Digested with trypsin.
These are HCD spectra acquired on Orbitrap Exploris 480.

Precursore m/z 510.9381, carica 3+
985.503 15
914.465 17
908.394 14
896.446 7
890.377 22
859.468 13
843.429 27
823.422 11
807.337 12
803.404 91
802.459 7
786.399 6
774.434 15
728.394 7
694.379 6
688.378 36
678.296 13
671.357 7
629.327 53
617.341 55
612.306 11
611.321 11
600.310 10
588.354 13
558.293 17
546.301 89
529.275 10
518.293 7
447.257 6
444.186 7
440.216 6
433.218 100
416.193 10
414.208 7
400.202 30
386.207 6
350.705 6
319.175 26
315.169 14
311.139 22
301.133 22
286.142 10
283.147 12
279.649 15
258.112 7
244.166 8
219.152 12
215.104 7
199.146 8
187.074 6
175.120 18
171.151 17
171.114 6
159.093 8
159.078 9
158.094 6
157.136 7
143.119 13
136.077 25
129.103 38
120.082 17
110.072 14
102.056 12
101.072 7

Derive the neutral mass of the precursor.
1529.792 Da, the result of (m/z minus 1.00728) times 3.

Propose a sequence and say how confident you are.
DKSVQAVDAALNGSR (prob. 95%)

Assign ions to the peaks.
* 101.072 = imm Q
* 143.119 = internal-AV-28
* 158.094 = y_1-17
* 159.078 = internal-DA-28
* 171.114 = internal-AV
* 175.120 = y_1
* 187.074 = internal-DA
* 215.104 = internal-VD
* 258.112 = internal-DAA
* 279.649 = b_5^2+
* 286.142 = internal-AVD
* 315.169 = b_6^2+
* 319.175 = y_3
* 386.207 = internal-SVQA
* 416.193 = y_4-17
* 433.218 = y_4
* 529.275 = y_5-17
* 546.301 = y_5
* 558.293 = b_5
* 600.310 = y_6-17
* 611.321 = b_6-18
* 612.306 = b_6-17
* 617.341 = y_6
* 629.327 = b_6
* 671.357 = y_7-17
* 688.378 = y_7
* 728.394 = b_7
* 803.404 = y_8
* 843.429 = b_8
* 896.446 = b_9-18
* 914.465 = b_9
* 985.503 = b_10

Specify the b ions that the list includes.
b5, b6, b7, b8, b9 and b10.